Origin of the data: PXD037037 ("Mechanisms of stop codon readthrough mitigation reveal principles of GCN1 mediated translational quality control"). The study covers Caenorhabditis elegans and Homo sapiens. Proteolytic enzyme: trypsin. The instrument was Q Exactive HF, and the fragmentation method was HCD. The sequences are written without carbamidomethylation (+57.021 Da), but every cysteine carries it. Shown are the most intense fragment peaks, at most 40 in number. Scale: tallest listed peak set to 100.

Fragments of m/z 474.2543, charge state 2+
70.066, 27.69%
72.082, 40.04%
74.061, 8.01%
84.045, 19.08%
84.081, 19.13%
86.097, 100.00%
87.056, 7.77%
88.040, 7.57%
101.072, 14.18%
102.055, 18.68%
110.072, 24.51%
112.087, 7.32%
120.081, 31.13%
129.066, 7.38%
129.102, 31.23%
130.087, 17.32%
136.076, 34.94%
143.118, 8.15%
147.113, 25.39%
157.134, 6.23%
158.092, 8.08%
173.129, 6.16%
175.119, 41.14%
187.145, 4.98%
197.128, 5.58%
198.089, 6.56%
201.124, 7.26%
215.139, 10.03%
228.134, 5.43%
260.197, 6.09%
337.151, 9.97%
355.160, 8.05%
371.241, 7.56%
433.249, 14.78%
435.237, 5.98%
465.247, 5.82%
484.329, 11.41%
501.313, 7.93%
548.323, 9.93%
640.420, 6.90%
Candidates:
1) QDGVLLM(ox)R (prob. 90%)
PTMs: oxidation on M7; Elemental formula: C39H70N12O13S; Precursor error: +3.6 ppm; Bond coverage: 3 of 7; From protein: Innexin-3 (inx-3, Q19746); Observed mass: 946.494 Da
Fragment annotation: 175.119 y(1) | 435.237 y(3) | 548.323 y(4) | 158.092 y(1)-NH3 | 371.241 y(3)-CH4SO | 101.072 a(1) | 465.247 prec-H2O++ | 72.082 immonium V | 84.045 immonium Q-NH3 | 86.097 immonium L/I | 88.040 immonium D | 112.087 immonium R-NH3